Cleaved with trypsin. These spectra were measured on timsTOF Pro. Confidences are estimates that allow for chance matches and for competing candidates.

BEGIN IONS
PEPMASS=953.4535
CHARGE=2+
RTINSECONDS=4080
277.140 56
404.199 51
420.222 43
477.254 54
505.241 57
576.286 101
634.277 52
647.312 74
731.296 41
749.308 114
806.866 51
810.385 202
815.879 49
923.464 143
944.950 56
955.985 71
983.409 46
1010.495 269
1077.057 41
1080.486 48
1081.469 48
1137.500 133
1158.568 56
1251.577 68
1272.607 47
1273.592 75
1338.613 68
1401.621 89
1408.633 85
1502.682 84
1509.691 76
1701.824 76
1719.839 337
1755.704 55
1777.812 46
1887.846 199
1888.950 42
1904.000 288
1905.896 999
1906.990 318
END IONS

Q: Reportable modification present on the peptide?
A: Modified: yes (propionamide on C13).

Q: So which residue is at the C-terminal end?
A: The residue is lysine (K).

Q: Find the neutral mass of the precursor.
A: Using (m/z − 1.00728) × 2, the mass is 1904.892 Da.

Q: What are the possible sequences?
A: AGFQTEDFSLYAC[Propionamide]ASPK, probability 90%

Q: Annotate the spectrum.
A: 404.199 -> b4+, 505.241 -> b5+, 576.286 -> y5+, 634.277 -> b6+, 647.312 -> y6+, 731.296 -> b7-H2O+, 749.308 -> b7+, 806.866 -> y14-H2O++, 810.385 -> y7+, 815.879 -> y14++, 923.464 -> y8+, 983.409 -> b9+, 1010.495 -> y9+, 1272.607 -> y11+, 1401.621 -> y12+, 1502.682 -> y13+, 1777.812 -> y15+

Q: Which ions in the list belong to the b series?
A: b4, b5, b6, b7 and b9.

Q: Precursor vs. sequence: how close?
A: The theoretical value, m/z 953.4380, yields a relative error of +16.2 ppm.